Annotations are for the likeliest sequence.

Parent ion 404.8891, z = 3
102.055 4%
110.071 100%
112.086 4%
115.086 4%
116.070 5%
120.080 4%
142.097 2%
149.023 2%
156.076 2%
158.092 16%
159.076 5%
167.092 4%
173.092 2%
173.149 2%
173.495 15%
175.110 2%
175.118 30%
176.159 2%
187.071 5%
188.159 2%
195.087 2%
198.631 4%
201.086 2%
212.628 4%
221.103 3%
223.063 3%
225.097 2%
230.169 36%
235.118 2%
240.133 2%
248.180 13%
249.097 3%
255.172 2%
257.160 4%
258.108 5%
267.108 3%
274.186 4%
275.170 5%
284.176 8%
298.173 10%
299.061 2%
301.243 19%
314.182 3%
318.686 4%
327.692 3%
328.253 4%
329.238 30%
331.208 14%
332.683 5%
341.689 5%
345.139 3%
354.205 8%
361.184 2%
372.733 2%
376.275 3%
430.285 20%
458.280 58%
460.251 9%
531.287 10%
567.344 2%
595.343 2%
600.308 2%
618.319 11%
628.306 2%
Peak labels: imm(H) 110.071, b2 458.280, whole tag 230.169, b1 329.238, y1 175.118, a2 430.285, a1 301.243, y1-NH3 158.092, y3 331.208, y6 618.319, b3^2+ 298.173, y5 531.287, y4 460.251, b4-H2O^2+ 332.683, int(AEG) 258.108, int(EG) 187.071, int(SA) 159.076, b4^2+ 341.689, y2-NH3 257.160, imm(R-NH3) 112.086, y2 274.186, imm(E) 102.055, int(EH) 267.108, y3-NH3 314.182, int(SAEG) 345.139, int(EH-H2O) 249.097, a3 567.344, int(HS) 225.097, y6-H2O 600.308, int(AE) 201.086, int(AE-CO) 173.092, b3 595.343
Assignment: (tmt)-VEHSAEGVR (prob. 0.99)
Modified residues: a TMT 6/10/11-plex tag on the N-terminus
Molecular formula: C48[13C]4H86N15[15N]O17
Mass error: -0.6 ppm
Explained intensity: 77%
Bonds covered: 8 of 8
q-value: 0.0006

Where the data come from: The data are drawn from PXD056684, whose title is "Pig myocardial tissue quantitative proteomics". The sample is from Sus scrofa domesticus. Sample details: strain: Large White; material: myocardial tissue. The sample was digested using trypsin. How were the spectra acquired? On Orbitrap Fusion, using HCD.